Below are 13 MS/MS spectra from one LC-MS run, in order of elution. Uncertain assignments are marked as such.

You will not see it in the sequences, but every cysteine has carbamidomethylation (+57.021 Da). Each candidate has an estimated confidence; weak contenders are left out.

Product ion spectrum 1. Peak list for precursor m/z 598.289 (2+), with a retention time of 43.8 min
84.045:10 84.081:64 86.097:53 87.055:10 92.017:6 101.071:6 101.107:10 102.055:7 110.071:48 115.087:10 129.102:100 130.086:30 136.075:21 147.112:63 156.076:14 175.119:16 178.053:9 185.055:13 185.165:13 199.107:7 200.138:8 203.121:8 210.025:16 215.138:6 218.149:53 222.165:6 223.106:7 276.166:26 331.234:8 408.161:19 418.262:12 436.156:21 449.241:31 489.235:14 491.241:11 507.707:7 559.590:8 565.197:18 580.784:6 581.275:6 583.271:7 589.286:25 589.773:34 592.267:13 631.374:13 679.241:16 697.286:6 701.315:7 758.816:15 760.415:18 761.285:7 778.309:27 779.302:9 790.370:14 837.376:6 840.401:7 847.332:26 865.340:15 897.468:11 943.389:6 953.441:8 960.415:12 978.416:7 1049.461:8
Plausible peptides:
1. SN[Ammonia-loss]NHENVSLAK (tentative, 60%)
2. SNN[Ammonia-loss]HENVSLAK (speculative, 15%)
Peak identities for the leading candidate: 84.045 -> imm. E-H2O | 84.081 -> imm. K-NH3 | 86.097 -> imm. L/I | 87.055 -> imm. N | 101.107 -> imm. K | 102.055 -> imm. E | 110.071 -> imm. H | 129.102 -> y1-H2O+ | 130.086 -> y1-NH3+ | 147.112 -> y1+ | 185.055 -> b2+ | 200.138 -> y2-H2O+ | 218.149 -> y2+ | 331.234 -> y3+ | 408.161 -> a4+ | 418.262 -> y4+ | 436.156 -> b4+ | 449.241 -> y8++ | 565.197 -> b5+ | 589.286 -> prec-H2O++ | 589.773 -> prec-NH3++ | 631.374 -> y6+ | 679.241 -> b6+ | 760.415 -> y7+ | 761.285 -> b7-NH3+ | 778.309 -> b7+ | 847.332 -> b8-H2O+ | 865.340 -> b8+ | 897.468 -> y8+ | 960.415 -> b9-H2O+ | 978.416 -> b9+ | 1049.461 -> b10+

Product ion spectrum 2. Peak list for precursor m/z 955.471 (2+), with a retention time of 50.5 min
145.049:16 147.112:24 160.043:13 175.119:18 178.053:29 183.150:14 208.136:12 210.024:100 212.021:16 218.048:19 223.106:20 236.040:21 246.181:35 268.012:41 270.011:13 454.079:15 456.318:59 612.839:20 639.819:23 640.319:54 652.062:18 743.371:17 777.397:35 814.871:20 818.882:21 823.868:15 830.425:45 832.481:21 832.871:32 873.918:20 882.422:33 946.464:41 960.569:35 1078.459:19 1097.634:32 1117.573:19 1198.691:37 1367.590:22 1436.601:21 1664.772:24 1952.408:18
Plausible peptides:
1. SYTCEATHKTSTSPIVK (firm, 99%)
PTMs: only the fixed ones | Elemental formula: C81H132N22O29S | Theoretical neutral mass: 1908.9251 Da | Matched intensity: 48% | Residues whose order the peaks leave open: S1-Y2, T3-A6, T10-T12, P14-I15
Peak identities: 147.112 -> y1+ | 223.106 -> a2+ | 246.181 -> y2+ | 456.318 -> y4+ | 823.868 -> b15-H2O++ | 830.425 -> y15++ | 832.481 -> y8+ | 832.871 -> b15++ | 873.918 -> b16-NH3++ | 882.422 -> b16++ | 946.464 -> prec-H2O++ | 960.569 -> y9+ | 1078.459 -> b9+ | 1097.634 -> y10+ | 1198.691 -> y11+ | 1367.590 -> b12+ | 1436.601 -> b13-H2O+ | 1664.772 -> b15+

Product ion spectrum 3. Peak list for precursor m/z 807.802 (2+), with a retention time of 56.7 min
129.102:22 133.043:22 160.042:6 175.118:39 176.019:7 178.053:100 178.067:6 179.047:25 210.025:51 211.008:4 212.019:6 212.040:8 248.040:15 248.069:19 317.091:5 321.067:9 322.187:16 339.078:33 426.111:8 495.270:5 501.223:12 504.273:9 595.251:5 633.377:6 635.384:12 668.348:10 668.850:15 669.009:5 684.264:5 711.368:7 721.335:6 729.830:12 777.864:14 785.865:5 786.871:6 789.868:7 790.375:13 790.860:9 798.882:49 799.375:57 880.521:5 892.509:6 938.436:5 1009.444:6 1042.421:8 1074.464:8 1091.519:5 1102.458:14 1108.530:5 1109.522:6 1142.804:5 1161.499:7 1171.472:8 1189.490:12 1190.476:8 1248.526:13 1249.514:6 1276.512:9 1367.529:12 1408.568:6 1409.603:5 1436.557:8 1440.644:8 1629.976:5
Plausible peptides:
1. SCPRPLCCASSCC (firm, 99%)
PTMs: only the fixed ones | Elemental formula: C59H99N21O22S5 | Theoretical neutral mass: 1613.5877 Da | Matched intensity: 28% | Residues whose order the peaks leave open: S1-C2, P3-R4, P5-L6, C7-A9
Peak identities: 133.043 -> imm. C(cam) | 179.047 -> y1+ | 248.069 -> b2+ | 321.067 -> y2-H2O+ | 339.078 -> y2+ | 426.111 -> y3+ | 501.223 -> b4+ | 595.251 -> b10++ | 684.264 -> y11++ | 711.368 -> b6+ | 1074.464 -> a9+ | 1102.458 -> b9+ | 1161.499 -> a10+ | 1171.472 -> b10-H2O+ | 1189.490 -> b10+ | 1248.526 -> a11+ | 1276.512 -> b11+ | 1367.529 -> y11+ | 1436.557 -> b12+

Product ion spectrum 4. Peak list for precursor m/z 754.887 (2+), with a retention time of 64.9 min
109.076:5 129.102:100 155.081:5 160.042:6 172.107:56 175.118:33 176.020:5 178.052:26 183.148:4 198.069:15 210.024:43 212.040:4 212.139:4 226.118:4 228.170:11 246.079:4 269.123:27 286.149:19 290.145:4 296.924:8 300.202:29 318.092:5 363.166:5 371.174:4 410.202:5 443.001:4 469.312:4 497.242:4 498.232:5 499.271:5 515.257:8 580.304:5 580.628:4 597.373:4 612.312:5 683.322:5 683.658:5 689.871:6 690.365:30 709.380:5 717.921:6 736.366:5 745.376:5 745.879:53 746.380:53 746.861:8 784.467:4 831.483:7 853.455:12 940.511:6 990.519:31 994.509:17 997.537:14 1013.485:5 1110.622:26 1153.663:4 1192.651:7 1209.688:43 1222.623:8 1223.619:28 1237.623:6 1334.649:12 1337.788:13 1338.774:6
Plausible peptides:
1. ERPLCPLQPQN[Deamidated]R (good, 90%)
2. ERPLCPLQPQ[Deamidated]NR (speculative, 10%)
PTMs: deamidation on N11 | Elemental formula: C63H105N21O20S | Theoretical neutral mass: 1507.7565 Da | Matched intensity: 35% | Residues whose order the peaks leave open: P3-L4, P6-Q8, P9-Q10
Peak identities for the leading candidate: 175.118 -> y1+ | 269.123 -> b2-NH3+ | 286.149 -> b2+ | 290.145 -> y2+ | 371.174 -> int. PLC | 497.242 -> y4-H2O+ | 498.232 -> y4-NH3+ | 515.257 -> y4+ | 612.312 -> y10++ | 690.365 -> y11++ | 745.879 -> prec-H2O++ | 746.380 -> prec-H2O++ isotope | 853.455 -> y7+ | 994.509 -> b8+ | 1013.485 -> y8+ | 1223.619 -> y10+ | 1334.649 -> b11+

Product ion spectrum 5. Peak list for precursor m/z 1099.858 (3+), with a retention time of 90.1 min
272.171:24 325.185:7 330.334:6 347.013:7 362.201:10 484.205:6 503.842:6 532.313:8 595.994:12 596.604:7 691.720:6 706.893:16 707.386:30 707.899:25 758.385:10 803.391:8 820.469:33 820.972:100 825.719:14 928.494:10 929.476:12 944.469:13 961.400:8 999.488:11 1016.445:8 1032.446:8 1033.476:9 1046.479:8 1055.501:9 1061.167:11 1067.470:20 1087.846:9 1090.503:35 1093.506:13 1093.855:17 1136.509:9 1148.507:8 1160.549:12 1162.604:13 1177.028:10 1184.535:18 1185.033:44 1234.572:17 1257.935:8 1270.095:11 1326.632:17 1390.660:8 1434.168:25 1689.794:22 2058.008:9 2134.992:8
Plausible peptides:
1. DWKSQLAVPHPETQDSSTQ[Deamidated]TDTSHSGITNK at M+1 (tentative, 40%)
2. DWKSQLAVPHPETQ[Deamidated]DSSTQTDTSHSGITNK at M+1 (tentative, 40%)
3. DWKSQLAVPHPETQDSSTQTDTSHSGITNK at M+2 (speculative, 5%)
Species: Homo sapiens
Peak identities for the leading candidate: 362.201 -> y3+ | 532.313 -> y5+ | 758.385 -> b6+ | 928.494 -> b8+ | 944.469 -> y9+ | 1093.506 -> prec-H2O+++ | 1093.855 -> prec-NH3+++ | 1136.509 -> y21++ | 1160.549 -> y11+ | 1162.604 -> b10+ | 1177.028 -> b21++ | 1185.033 -> y22++ | 1234.572 -> y23++ | 1270.095 -> y24++ | 1326.632 -> y25++ | 1390.660 -> y13+ | 1434.168 -> y27++

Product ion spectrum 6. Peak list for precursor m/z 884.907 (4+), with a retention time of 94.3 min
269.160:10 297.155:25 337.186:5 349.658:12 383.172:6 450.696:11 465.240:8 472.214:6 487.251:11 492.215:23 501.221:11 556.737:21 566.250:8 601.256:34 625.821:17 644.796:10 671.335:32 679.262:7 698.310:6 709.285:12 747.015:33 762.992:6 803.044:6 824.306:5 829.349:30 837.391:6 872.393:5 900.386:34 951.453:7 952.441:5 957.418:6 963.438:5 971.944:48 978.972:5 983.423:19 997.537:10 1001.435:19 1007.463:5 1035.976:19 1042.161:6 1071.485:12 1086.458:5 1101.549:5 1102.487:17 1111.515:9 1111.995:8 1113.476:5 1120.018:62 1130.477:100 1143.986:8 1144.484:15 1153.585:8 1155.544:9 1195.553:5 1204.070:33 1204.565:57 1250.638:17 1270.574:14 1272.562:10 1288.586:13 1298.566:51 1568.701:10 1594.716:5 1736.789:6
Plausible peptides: no reliable match

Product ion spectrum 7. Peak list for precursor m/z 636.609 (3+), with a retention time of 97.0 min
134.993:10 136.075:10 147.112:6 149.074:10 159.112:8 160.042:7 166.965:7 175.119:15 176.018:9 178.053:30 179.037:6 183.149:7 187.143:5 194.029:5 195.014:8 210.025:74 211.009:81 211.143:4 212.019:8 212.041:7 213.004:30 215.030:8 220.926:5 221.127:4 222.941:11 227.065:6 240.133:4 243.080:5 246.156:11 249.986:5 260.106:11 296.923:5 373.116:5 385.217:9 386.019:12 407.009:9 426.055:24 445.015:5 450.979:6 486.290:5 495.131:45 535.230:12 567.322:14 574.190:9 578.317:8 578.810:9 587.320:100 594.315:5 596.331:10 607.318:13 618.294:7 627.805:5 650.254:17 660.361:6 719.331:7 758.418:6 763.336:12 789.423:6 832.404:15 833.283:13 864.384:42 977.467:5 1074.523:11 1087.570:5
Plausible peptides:
1. MQPDCSNPLTLDECAR at M+1 (firm, 99%)
PTMs: only the fixed ones | Elemental formula: C75H123N23O29S3 | Theoretical neutral mass: 1905.8019 Da | Matched intensity: 17% | Species: Homo sapiens | Residues whose order the peaks leave open: M1-Q2, P3-N7, E13-C14
Peak identities: 175.119 -> y1+ | 243.080 -> b2-NH3+ | 246.156 -> y2+ | 260.106 -> b2+ | 535.230 -> y4+ | 650.254 -> y5+ | 763.336 -> y6+ | 833.283 -> b7+ | 864.384 -> y7+ | 977.467 -> y8+ | 1074.523 -> y9+

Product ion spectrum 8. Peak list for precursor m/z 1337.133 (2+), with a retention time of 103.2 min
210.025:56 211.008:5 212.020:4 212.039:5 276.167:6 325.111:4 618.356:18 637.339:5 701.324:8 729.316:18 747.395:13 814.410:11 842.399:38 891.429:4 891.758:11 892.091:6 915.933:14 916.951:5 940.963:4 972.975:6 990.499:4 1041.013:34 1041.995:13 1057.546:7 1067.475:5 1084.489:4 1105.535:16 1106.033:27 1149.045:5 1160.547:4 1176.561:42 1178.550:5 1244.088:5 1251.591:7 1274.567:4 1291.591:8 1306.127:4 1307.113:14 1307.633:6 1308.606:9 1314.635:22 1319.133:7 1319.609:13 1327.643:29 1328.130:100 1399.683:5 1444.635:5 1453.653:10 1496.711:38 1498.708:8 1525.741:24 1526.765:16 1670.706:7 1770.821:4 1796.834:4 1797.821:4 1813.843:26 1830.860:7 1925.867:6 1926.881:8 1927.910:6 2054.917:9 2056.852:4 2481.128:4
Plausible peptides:
1. LGYEEHIPGQTRDWNEELQTTR at M+1 (good, 90%)
PTMs: none | Elemental formula: C115H174N34O40 | Theoretical neutral mass: 2671.2627 Da | Matched intensity: 61% | Residues whose order the peaks leave open: L1-G2, Y3-E4, P8-R12, Q19-T20, T21-R22
Peak identities: 276.167 -> y2+ | 618.356 -> y5+ | 701.324 -> a6+ | 729.316 -> b6+ | 747.395 -> y6+ | 814.410 -> a7+ | 842.399 -> b7+ | 915.933 -> y15++ | 990.499 -> y8+ | 1041.013 -> y17++ | 1084.489 -> b18++ | 1105.535 -> y18++ | 1106.033 -> y18++ isotope | 1176.561 -> y9+ | 1251.591 -> y20++ | 1274.567 -> y10-NH3+ | 1291.591 -> y10+ | 1327.643 -> prec-H2O++ | 1328.130 -> prec-NH3++ | 1496.711 -> b13+ | 1796.834 -> b15+ | 1813.843 -> y15-NH3+ | 1830.860 -> y15+ | 1925.867 -> b16+ | 1926.881 -> b16+ isotope | 2054.917 -> b17+ | 2481.128 -> b21-NH3+

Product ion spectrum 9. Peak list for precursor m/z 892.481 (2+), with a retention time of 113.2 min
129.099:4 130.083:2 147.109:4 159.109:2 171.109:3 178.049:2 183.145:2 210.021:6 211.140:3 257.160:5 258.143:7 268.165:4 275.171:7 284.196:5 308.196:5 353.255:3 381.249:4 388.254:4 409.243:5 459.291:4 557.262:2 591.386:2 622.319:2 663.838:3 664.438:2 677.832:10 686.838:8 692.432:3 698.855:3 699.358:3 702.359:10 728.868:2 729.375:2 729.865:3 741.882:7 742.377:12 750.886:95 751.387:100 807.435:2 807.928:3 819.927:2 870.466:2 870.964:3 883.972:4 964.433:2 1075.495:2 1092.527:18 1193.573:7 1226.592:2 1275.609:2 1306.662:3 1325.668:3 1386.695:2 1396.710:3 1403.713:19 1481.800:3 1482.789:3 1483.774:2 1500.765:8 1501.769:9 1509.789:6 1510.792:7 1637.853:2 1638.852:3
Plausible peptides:
1. LGLPPLTPEQQEALQK, carrying a sodium ion in place of a proton (+21.982 Da) at an undetermined site (good, 90%)
Peak identities: 257.160 -> y2-H2O+ | 258.143 -> y2-NH3+ | 268.165 -> int. GLP | 275.171 -> y2+ | 284.196 -> b3+ | 308.196 -> int. LPP | 353.255 -> a4+ | 381.249 -> b4+ | 388.254 -> y3+ | 409.243 -> int. PPLT | 459.291 -> y4+ | 591.386 -> b6+ | 664.438 -> a7+ | 692.432 -> b7+ | 702.359 -> y12++ | 741.882 -> y13-H2O++ | 742.377 -> y13-NH3++ | 750.886 -> y13++ | 751.387 -> y13++ isotope | 807.435 -> y14++ | 883.972 -> prec-NH3++ | 1075.495 -> y9-NH3+ | 1092.527 -> y9+ | 1193.573 -> y10+ | 1306.662 -> y11+ | 1325.668 -> b12+ | 1386.695 -> y12-NH3+ | 1396.710 -> b13+ | 1403.713 -> y12+ | 1481.800 -> a14+ | 1500.765 -> y13+ | 1501.769 -> y13+ isotope | 1509.789 -> b14+ | 1510.792 -> b14+ isotope | 1637.853 -> b15+ | 1638.852 -> b15+ isotope

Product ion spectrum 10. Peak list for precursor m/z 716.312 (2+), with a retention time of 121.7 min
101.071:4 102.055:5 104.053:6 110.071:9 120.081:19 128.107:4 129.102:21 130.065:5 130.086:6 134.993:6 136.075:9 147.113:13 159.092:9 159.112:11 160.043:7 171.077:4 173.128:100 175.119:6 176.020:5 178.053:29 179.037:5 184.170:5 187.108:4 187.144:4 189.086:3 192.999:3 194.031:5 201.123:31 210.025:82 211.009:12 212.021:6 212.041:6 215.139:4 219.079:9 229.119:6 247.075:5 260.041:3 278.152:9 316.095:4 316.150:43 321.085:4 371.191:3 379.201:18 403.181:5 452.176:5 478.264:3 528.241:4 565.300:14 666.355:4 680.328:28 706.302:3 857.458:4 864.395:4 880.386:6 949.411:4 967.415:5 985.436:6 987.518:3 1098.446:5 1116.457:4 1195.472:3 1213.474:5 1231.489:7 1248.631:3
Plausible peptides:
1. SIDMSW[Dioxidation]DSVTMK (good, 90%)
PTMs: dioxidation on W6 | Elemental formula: C59H94N14O23S2 | Theoretical neutral mass: 1430.6058 Da | Matched intensity: 55% | Residues whose order the peaks leave open: S1-I2, S5-W6
Peak identities: 104.053 -> imm. M | 129.102 -> y1-H2O+ | 130.086 -> y1-NH3+ | 147.113 -> y1+ | 159.092 -> imm. W | 159.112 -> int. SV-CO | 173.128 -> a2+ | 187.108 -> int. SV | 201.123 -> b2+ | 219.079 -> int. MS | 229.119 -> int. ID | 247.075 -> int. DM | 278.152 -> y2+ | 316.150 -> b3+ | 379.201 -> y3+ | 403.181 -> int. DSVT | 478.264 -> y4+ | 565.300 -> y5+ | 680.328 -> y6+ | 880.386 -> y7-H2O+ | 967.415 -> y8-H2O+ | 985.436 -> y8+ | 1116.457 -> y9+ | 1213.474 -> y10-H2O+ | 1231.489 -> y10+

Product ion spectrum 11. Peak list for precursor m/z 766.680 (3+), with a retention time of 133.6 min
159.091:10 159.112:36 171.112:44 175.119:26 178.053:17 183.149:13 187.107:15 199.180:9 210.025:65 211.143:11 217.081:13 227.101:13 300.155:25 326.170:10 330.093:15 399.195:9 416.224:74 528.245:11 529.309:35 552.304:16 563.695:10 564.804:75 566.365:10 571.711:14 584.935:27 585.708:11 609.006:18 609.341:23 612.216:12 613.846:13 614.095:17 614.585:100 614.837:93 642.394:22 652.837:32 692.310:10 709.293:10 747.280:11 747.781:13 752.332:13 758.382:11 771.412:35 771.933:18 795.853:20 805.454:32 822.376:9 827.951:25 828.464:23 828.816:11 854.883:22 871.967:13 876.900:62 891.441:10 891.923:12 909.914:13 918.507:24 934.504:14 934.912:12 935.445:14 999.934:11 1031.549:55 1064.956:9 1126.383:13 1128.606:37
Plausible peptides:
1. GLEMDPIDCTPPEYILPGSR + a potassium ion in place of a proton (+37.956 Da) (site open) (good, 90%)
Peak identities: 171.112 -> b2+ | 175.119 -> y1+ | 300.155 -> b3+ | 326.170 -> int. DPI | 399.195 -> y4-NH3+ | 416.224 -> y4+ | 529.309 -> y5+ | 564.804 -> y10++ | 642.394 -> y6+ | 805.454 -> y7+ | 876.900 -> y15++ | 934.504 -> y8+ | 999.934 -> y17++ | 1031.549 -> y9+ | 1128.606 -> y10+

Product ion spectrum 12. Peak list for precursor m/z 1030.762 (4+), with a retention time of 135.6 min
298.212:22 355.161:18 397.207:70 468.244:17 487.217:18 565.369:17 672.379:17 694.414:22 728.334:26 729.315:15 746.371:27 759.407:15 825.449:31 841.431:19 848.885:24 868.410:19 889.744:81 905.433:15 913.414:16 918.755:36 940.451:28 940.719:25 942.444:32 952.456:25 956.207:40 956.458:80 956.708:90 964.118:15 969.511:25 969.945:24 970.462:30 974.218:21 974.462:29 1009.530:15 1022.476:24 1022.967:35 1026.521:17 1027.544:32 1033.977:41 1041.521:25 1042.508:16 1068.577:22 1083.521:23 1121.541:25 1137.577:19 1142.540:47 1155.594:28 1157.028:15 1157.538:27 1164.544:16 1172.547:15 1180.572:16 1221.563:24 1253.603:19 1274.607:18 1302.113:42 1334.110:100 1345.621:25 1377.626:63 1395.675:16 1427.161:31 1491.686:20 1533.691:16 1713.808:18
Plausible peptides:
1. ILAPGIEPFSLQVSPQEM[Oxidation]VQEIHQVLMDREDTCHR at M+1 (good, 85%)
PTMs: oxidation on M18 | Elemental formula: C177H284N50O57S3 | Theoretical neutral mass: 4118.0024 Da | Matched intensity: 55% | Residues whose order the peaks leave open: I1-A3, P4-I6, P8-Q12, P15-Q16, H23-D28, R29-R35
Peak identities: 298.212 -> b3+ | 355.161 -> int. PQE | 397.207 -> int. PGIE | 487.217 -> y7++ | 565.369 -> b6+ | 694.414 -> b7+ | 848.885 -> y13++ | 889.744 -> y21+++ | 905.433 -> y14++ | 918.755 -> y22+++ | 956.207 -> y32++++ | 956.458 -> y32++++ isotope | 956.708 -> y32++++ 2nd isotope | 969.945 -> y15++ | 1033.977 -> y16++ | 1083.521 -> y17++ | 1142.540 -> y28+++ | 1157.028 -> y18++ | 1157.538 -> y18++ isotope | 1221.563 -> y19++ | 1274.607 -> y32+++ | 1302.113 -> y21-CH4SO++ | 1334.110 -> y21++ | 1345.621 -> y22-CH4SO++ | 1377.626 -> y22++ | 1427.161 -> y23++

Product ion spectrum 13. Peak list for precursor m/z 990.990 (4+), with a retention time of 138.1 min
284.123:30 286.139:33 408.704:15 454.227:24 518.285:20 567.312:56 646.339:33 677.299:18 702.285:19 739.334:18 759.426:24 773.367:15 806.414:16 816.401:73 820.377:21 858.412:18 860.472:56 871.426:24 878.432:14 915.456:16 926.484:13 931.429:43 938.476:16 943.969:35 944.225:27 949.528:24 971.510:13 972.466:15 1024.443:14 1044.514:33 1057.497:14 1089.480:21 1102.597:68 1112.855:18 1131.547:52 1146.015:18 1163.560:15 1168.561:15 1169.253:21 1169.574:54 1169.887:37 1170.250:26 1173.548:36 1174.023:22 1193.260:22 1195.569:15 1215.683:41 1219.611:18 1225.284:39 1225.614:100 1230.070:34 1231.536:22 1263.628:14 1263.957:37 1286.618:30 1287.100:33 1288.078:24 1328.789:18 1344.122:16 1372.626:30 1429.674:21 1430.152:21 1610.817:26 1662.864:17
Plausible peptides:
1. GLDPALGSETLASRQESTTDHMDSMLLLETLQEELK at M+2 (good, 90%)
PTMs: none | Elemental formula: C166H276N44O63S2 | Theoretical neutral mass: 3957.9187 Da | Matched intensity: 41% | Species: Homo sapiens | Residues whose order the peaks leave open: G1-L2, P4-A5, G7-L26, L28-E29, E33-K36
Peak identities: 284.123 -> int. DPA | 286.139 -> b3+ | 454.227 -> b5+ | 518.285 -> y4+ | 567.312 -> b6+ | 646.339 -> y5+ | 759.426 -> y6+ | 860.472 -> y7+ | 971.510 -> y8-H2O+ | 1102.597 -> y9+ | 1131.547 -> y30+++ | 1169.253 -> y31+++ | 1215.683 -> y10+ | 1225.284 -> y33+++ | 1225.614 -> y33+++ isotope | 1263.628 -> y34+++ | 1263.957 -> y34+++ isotope | 1287.100 -> y22-H2O++ | 1372.626 -> b26++

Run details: Species listed for the study: Homo sapiens and Mus musculus. The proteins were cleaved with trypsin. Acquired on Q Exactive.